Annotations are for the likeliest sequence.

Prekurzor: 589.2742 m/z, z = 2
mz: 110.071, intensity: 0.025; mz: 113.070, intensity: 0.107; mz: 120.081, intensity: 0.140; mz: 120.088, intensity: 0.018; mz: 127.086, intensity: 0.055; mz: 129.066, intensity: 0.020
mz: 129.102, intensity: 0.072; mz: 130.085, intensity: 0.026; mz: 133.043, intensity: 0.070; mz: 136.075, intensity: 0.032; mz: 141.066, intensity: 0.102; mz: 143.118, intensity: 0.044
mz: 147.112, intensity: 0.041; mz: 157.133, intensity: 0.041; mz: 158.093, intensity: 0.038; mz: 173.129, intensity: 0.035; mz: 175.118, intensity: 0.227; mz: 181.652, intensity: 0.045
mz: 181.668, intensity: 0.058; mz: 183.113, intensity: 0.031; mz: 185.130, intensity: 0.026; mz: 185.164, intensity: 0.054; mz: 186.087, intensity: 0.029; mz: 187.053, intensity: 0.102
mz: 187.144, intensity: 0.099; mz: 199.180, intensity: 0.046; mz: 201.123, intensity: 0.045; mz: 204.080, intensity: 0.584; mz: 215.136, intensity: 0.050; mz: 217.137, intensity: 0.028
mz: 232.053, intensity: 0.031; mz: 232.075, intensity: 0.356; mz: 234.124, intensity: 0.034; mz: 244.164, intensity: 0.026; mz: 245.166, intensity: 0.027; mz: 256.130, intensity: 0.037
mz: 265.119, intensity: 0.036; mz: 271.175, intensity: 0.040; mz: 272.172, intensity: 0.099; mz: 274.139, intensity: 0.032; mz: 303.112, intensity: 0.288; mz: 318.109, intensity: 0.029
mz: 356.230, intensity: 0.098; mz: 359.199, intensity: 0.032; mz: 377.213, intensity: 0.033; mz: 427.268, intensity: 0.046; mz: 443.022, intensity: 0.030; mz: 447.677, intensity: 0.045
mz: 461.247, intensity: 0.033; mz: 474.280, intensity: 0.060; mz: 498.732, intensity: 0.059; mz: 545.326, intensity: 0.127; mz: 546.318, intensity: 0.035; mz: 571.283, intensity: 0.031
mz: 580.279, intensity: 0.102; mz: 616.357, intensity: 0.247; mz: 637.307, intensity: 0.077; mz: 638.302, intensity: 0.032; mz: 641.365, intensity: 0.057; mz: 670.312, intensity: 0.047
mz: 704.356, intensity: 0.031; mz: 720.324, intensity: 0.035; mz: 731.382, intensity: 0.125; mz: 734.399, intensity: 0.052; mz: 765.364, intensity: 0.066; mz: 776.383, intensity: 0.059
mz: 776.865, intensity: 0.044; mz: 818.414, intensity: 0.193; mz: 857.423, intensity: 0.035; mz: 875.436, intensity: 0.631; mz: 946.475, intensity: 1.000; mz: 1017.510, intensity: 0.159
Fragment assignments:
mz,ion
175.118,y1
474.280,y3
616.357,y5
731.382,y6
818.414,y7
875.436,y8
946.475,y9
1017.510,y10
232.075,b2
303.112,b3
158.093,y1-NH3
271.175,y2-NH3
857.423,y8-H2O
133.043,a1
204.080,a2
129.066,internal-AG
Peptide call: C(+57.02)AAGSDAAWLR
P(correct): 99%
Elemental formula: C49H76N16O16S
Calculated monoisotopic mass: 1176.5346 Da
Species: Mycobacterium tuberculosis
Measured neutral mass: 1176.534 Da

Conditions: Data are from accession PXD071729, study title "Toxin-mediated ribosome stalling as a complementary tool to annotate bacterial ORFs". Species: Mycobacterium tuberculosis H37Rv. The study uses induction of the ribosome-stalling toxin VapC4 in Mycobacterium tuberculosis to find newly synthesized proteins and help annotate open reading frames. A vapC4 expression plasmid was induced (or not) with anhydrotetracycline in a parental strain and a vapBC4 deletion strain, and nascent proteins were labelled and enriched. Protein digestion was performed with trypsin. Run on Orbitrap Eclipse.